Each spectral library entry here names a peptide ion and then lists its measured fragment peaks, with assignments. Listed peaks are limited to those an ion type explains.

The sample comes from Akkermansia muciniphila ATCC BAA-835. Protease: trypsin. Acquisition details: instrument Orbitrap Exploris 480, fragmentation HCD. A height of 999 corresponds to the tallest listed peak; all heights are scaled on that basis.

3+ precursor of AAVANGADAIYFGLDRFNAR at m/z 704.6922
- (115.09, 120) a2
- (120.08, 194) imm(F)
- (136.08, 49) imm(Y)
- (143.08, 168) b2
- (143.12, 110) internal AV-28
- (157.13, 56) internal AI-28
- (171.11, 83) internal AV
- (175.12, 75) y1
- (185.13, 34) internal AI
- (242.15, 298) b3
- (285.16, 32) internal VAN
- (313.19, 53) b4
- (332.19, 38) y5(2+)
- (467.22, 37) b6-17
- (548.29, 37) y9(2+)
- (629.82, 120) y10(2+)
- (663.37, 101) y5
- (686.36, 111) y11(2+)
- (721.88, 417) y12(2+)
- (779.39, 346) y13(2+)
- (814.91, 215) y14(2+)
- (843.42, 576) y15(2+)
- (891.94, 158) y16-17(2+)
- (900.45, 799) y16(2+)
- (926.96, 46) y17-18(2+)
- (927.45, 257) y17-17(2+)
- (931.48, 50) y8-17
- (935.96, 999) y17(2+)
- (976.99, 45) y18-17(2+)
- (985.50, 179) y18(2+)
- (1078.54, 48) y9-17
- (1241.61, 76) y10-17
Estimated confidence: almost certain, 99%

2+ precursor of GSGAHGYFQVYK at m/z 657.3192
- (101.07, 153) imm(Q)
- (110.07, 396) imm(H)
- (120.08, 112) imm(F)
- (129.10, 996) y1-18
- (130.09, 330) y1-17
- (136.08, 712) imm(Y)
- (147.11, 661) y1
- (184.07, 225) b3-18
- (202.08, 82) b3
- (276.13, 85) internal FQ
- (292.17, 116) y2-18
- (310.18, 942) y2
- (382.18, 341) a5
- (409.24, 212) y3
- (410.18, 391) b5
- (439.20, 113) internal YFQ
- (453.20, 216) b9(2+)
- (467.20, 147) b6
- (521.26, 760) y8(2+)
- (537.30, 90) y4
- (585.29, 151) y10(2+)
- (602.27, 106) a7
- (628.81, 99) y11(2+)
- (630.26, 248) b7
- (648.31, 342) parent-18(2+)
- (684.37, 137) y5
- (749.34, 76) a8
- (777.33, 308) b8
- (847.44, 145) y6
- (877.40, 104) a9
- (887.38, 115) b9-18
- (904.46, 801) y7
- (905.39, 999) b9
- (976.46, 201) a10
- (986.45, 96) b10-18
- (1004.46, 826) b10
- (1041.52, 348) y8
- (1167.52, 188) b11
Estimated confidence: almost certain, 99%

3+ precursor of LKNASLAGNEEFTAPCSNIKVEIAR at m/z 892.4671
- (120.08, 116) imm(F)
- (175.12, 69) y1
- (186.09, 40) internal NA
- (242.19, 163) b2
- (246.16, 35) y2
- (356.23, 71) b3
- (359.24, 55) y3
- (402.15, 37) internal PCSN
- (427.27, 70) b4
- (488.28, 99) y4
- (496.29, 31) b5-18
- (514.30, 67) b5
- (564.28, 39) b11(2+)
- (587.35, 142) y5
- (606.33, 36) y11-18(2+)
- (606.82, 54) y11-17(2+)
- (615.34, 594) y11(2+)
- (627.38, 108) b6
- (650.86, 175) y12(2+)
- (679.35, 49) b13-18(2+)
- (688.35, 46) b13(2+)
- (698.42, 124) b7
- (701.38, 76) y13(2+)
- (715.45, 200) y6
- (774.91, 65) y14(2+)
- (828.53, 60) y7
- (839.44, 40) y15(2+)
- (854.77, 67) y24(3+)
- (886.46, 52) parent-18(3+)
- (886.79, 111) parent-17(3+)
- (942.59, 60) y8
- (960.97, 32) y17(2+)
- (989.49, 185) y18(2+)
- (998.53, 45) b10
- (1016.50, 37) y19-17(2+)
- (1025.01, 215) y19(2+)
- (1029.60, 61) y9
- (1081.56, 103) y20(2+)
- (1116.55, 42) y21-17(2+)
- (1125.07, 162) y21(2+)
- (1127.57, 89) b11
- (1132.61, 81) y10
- (1160.59, 84) y22(2+)
- (1209.09, 44) y23-17(2+)
- (1212.64, 65) y11-17
- (1217.61, 229) y23(2+)
- (1229.67, 999) y11
- (1300.70, 196) y12
- (1375.69, 39) b13
- (1401.76, 156) y13
- (1446.73, 89) b14
- (1548.83, 53) y14
Estimated confidence: almost certain, 99%

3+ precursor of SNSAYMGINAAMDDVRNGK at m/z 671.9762
- (104.05, 147) imm(M)
- (129.10, 527) y1-18
- (136.08, 884) imm(Y)
- (174.09, 142) a2
- (185.06, 196) b2-17
- (202.08, 999) b2
- (271.10, 555) b3-18
- (285.16, 127) internal GIN
- (289.11, 284) b3
- (322.14, 209) internal SAY
- (342.14, 311) b4-18
- (343.12, 235) b4-17
- (352.13, 220) internal YMG
- (360.15, 110) b4
- (474.28, 135) y4
- (573.35, 467) y5
- (595.78, 393) y11(2+)
- (652.32, 190) y12(2+)
- (680.84, 785) y13(2+)
- (746.36, 857) y14(2+)
- (803.40, 524) y7
- (827.89, 719) y15(2+)
- (863.41, 252) y16(2+)
- (906.93, 313) y17(2+)
- (934.44, 874) y8
- (1005.48, 828) y9
- (1076.52, 480) y10
- (1173.54, 148) y11-17
- (1190.56, 822) y11
- (1360.66, 304) y13
Estimated confidence: almost certain, 99%